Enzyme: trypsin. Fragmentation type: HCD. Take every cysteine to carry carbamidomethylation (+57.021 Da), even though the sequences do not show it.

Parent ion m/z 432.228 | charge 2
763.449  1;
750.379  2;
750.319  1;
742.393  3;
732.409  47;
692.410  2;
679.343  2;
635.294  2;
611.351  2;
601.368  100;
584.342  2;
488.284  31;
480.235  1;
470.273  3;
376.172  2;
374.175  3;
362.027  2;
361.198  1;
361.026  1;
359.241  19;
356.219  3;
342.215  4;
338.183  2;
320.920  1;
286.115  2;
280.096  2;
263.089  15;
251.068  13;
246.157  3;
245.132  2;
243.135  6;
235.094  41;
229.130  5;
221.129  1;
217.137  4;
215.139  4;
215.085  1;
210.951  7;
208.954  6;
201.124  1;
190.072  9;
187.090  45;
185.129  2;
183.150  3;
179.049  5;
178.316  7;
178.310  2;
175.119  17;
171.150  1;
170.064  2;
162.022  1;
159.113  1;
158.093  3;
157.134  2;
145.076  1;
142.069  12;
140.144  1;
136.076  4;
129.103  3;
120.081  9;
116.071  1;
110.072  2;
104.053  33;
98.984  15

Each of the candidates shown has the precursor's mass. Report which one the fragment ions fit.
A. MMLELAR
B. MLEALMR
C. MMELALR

MMLELAR, candidate A. The b and y ion matches total 8 for A, 4 for B and 5 for C.

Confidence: 0.99
Assignments: [(175.119, "y1+"), (246.157, "y2+"), (359.241, "y3+"), (488.284, "y4+"), (601.368, "y5+"), (732.409, "y6+"), (263.089, "b2+"), (376.172, "b3+"), (158.093, "y1-NH3+"), (229.130, "y2-NH3+"), (342.215, "y3-NH3+"), (470.273, "y4-H2O+"), (584.342, "y5-NH3+"), (235.094, "a2+"), (157.134, "int(LA-CO)"), (185.129, "int(LA)"), (215.139, "int(LE-CO)"), (217.137, "int(ML-CO)"), (243.135, "int(LE)"), (245.132, "int(ML)"), (356.219, "int(LEL)"), (374.175, "int(MLE)"), (104.053, "imm M")]